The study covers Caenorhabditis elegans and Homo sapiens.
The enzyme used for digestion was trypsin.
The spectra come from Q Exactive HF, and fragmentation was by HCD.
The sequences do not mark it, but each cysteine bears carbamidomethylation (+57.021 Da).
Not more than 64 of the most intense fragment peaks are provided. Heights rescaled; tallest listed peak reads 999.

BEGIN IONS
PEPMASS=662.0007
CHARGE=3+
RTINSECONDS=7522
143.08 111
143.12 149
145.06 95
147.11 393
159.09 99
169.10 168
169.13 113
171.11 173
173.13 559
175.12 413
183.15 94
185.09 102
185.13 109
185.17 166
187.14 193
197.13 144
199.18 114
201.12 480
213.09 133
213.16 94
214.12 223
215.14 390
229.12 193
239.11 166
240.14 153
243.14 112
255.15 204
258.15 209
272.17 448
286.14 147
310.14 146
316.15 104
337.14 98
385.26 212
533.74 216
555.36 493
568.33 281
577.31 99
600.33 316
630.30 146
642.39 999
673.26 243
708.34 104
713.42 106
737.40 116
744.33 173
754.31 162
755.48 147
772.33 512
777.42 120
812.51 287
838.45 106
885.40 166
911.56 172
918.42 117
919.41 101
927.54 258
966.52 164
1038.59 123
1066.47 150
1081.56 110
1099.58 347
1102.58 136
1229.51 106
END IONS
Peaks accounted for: 175.12 -> y1; 272.17 -> y2; 385.26 -> y3; 555.36 -> y5; 642.39 -> y6; 755.48 -> y7; 812.51 -> y8; 1099.58 -> y11; 239.11 -> b2; 673.26 -> b6; 337.14 -> b6++; 772.33 -> b7; 1229.51 -> b12; 255.15 -> y2-NH3; 1081.56 -> y11-H2O; 708.34 -> b7-CH4SO; 744.33 -> a7; 143.12 -> internal IG-CO; 145.06 -> internal SG; 171.11 -> internal IG; 173.13 -> internal LS-CO; 185.17 -> internal VI-CO; 201.12 -> internal LS; 213.16 -> internal VI; 240.14 -> internal GLS-H2O; 258.15 -> internal GLS; 286.14 -> internal EGV
Top hit: THTM(+15.99)EGVIGDN(+0.98)GLSGIIPR
Confidence: confident, 98%
Modified residues: oxidation on M4 and deamidation on N11
Elemental formula: C83H138N24O30S
Monoisotopic mass: 1982.9731 Da
Protein match: Kinesin heavy chain (unc-116, P34540)
Location: 95-113
Species: Caenorhabditis elegans
Order not fixed by the main ion series: T1-H2, T3-G6, G9-N11, G15-I16